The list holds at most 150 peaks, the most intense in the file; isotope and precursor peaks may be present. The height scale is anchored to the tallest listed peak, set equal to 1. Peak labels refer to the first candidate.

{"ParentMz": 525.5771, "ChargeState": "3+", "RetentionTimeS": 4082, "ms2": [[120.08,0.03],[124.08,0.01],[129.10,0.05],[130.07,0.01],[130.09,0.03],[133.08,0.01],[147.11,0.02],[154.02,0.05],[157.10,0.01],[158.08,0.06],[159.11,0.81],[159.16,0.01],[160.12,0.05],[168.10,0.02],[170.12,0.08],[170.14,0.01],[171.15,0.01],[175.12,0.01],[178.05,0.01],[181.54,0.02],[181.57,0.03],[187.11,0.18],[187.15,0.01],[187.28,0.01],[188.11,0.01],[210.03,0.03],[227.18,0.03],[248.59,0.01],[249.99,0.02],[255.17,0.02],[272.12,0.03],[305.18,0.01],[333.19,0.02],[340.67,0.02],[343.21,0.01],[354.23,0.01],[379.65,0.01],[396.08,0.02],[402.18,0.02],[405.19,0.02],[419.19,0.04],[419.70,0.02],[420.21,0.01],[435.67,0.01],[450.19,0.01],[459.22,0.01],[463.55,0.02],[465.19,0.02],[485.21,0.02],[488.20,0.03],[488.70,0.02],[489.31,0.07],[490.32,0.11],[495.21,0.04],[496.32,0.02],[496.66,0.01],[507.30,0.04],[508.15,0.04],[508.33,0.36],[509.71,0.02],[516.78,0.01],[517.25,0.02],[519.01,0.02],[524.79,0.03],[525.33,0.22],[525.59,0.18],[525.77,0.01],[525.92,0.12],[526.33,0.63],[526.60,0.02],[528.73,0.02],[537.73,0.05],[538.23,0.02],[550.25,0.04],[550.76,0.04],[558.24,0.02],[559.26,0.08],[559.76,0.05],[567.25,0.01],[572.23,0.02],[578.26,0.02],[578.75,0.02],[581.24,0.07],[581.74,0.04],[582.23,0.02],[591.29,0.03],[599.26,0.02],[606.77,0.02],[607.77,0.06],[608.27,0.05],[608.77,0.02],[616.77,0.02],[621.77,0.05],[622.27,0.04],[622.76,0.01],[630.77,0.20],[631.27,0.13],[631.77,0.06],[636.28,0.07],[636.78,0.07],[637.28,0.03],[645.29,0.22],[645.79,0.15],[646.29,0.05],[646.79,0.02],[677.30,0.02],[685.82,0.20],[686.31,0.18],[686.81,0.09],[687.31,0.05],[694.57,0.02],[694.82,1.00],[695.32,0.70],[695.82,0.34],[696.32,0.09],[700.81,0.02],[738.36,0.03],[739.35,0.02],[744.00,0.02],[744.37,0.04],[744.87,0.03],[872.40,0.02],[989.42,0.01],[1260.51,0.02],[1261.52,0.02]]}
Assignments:
* 147.11 = y1
* 333.19 = y2
* 591.29 = y5
* 738.36 = y6
* 509.71 = y8^2
* 559.26 = y9^2
* 616.77 = y10^2
* 645.29 = y11^2
* 694.82 = y12^2
* 463.55 = y12^3
* 187.11 = b2
* 343.21 = b4
* 129.10 = y1-H2O
* 130.09 = y1-NH3
* 550.25 = y9-H2O^2
* 607.77 = y10-H2O^2
* 636.28 = y11-H2O^2
* 636.78 = y11-NH3^2
* 685.82 = y12-H2O^2
* 159.11 = a2
* 157.10 = internal VG
* 272.12 = internal VGD
* 120.08 = F immonium
* 160.12 = a2 13C
* 550.76 = y9-H2O^2 13C
* 559.76 = y9^2 13C
* 608.27 = y10-H2O^2 13C
* 608.77 = y10-H2O^2 13C2
* 637.28 = y11-NH3^2 13C
* 645.79 = y11^2 13C
* 646.29 = y11^2 13C2
* 646.79 = y11^2 13C3
* 686.31 = y12-H2O^2 13C
* 686.81 = y12-H2O^2 13C2
* 687.31 = y12-H2O^2 13C3
* 695.32 = y12^2 13C
* 695.82 = y12^2 13C2
* 696.32 = y12^2 13C3
Plausible peptides:
  SVVGDVLEFGNSWK with a calcium ion in place of two protons (+37.947 Da) (unlocalised) (prob. 90%)
Species: Homo sapiens

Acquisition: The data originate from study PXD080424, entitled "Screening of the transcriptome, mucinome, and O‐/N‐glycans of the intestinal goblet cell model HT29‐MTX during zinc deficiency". This one is from Homo sapiens. Proteins were cut into peptides with trypsin. Which instrument and fragmentation? Orbitrap Eclipse and HCD.